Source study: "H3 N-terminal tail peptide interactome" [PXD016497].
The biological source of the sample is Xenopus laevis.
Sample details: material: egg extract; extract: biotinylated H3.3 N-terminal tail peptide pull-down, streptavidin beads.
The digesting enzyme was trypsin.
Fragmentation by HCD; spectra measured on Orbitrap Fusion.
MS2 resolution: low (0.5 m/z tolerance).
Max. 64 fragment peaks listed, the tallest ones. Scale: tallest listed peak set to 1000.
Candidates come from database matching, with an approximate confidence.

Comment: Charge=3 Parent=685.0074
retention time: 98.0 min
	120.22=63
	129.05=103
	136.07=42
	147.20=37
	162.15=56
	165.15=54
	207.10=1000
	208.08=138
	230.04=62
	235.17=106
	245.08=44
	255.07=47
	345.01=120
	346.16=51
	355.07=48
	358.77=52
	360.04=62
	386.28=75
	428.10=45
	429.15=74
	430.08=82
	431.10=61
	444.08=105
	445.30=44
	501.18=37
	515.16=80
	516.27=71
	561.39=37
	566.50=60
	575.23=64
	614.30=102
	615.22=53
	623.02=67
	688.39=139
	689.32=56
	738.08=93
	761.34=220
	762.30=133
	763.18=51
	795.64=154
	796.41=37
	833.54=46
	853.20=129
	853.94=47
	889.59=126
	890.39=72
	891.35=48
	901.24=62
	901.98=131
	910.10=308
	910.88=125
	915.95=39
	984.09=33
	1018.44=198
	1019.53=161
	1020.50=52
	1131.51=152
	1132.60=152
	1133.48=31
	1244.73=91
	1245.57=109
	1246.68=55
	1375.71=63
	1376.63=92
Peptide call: SFNDDVMLIEKFVENPR
Match confidence: 99%
Theoretical neutral mass: 2051.9986 Da | Share of listed intensity explained: 58% | Backbone bonds with an ion: 13 of 16 | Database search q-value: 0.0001 | Residues whose order the peaks leave open: S1-F2, N15-R17
Annotated peaks: 386.28 y3+, 515.16 y4+, 614.30 y5+, 761.34 y6+, 889.59 y7+, 1018.44 y8+, 1131.51 y9+, 566.50 y9++, 1244.73 y10+, 623.02 y10++, 1375.71 y11+, 688.39 y11++, 738.08 y12++, 795.64 y13++, 853.20 y14++, 910.10 y15++, 235.17 b2+, 255.07 y2-NH3+, 207.10 a2+, 120.22 immonium F, 615.22 y5+ isotope, 762.30 y6+ isotope, 890.39 y7+ isotope, 1019.53 y8+ isotope